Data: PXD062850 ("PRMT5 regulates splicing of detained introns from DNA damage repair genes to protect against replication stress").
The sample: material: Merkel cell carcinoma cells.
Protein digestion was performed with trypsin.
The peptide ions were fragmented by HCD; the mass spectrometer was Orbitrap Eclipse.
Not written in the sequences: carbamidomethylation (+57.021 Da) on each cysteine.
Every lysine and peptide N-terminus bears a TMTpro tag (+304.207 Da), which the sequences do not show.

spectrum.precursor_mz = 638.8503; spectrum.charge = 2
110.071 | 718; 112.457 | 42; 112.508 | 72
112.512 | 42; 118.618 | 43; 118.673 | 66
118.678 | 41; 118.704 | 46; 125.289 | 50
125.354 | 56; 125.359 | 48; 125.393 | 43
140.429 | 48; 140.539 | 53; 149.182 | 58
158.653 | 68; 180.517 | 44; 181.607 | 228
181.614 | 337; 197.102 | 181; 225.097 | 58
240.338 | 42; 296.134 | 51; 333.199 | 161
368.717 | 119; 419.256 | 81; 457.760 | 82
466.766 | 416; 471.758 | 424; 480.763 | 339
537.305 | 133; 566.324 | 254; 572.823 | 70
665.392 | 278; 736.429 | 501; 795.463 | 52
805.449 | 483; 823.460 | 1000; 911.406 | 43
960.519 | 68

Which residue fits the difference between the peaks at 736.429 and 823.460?
The interval measures 87.031 and matches serine (S), residue mass 87.032.

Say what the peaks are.
b1 +N 419.26
b2 +F 566.32
b3 +V 665.39
b4 +A 736.43
b5 +S 823.46
b6 +H 960.52
b6^2 480.76
b7^2 +I 537.31
b8^2 +A 572.82
b5-18 805.45
b6-18^2 471.76
a5 795.46
int(SH-28) 197.10
int(SH) 225.10
int(ASH) 296.13
H immonium 110.07

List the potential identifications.
#1 NFVASHIAN	confident

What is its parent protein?
Apolipoprotein B-100 (APOB, P04114), residues 591 to 599.

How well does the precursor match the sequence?
The error is -2.8 ppm relative to the theoretical m/z of 638.8521.

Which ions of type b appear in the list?
b1, b2, b3, b4, b5, b6, b7 and b8.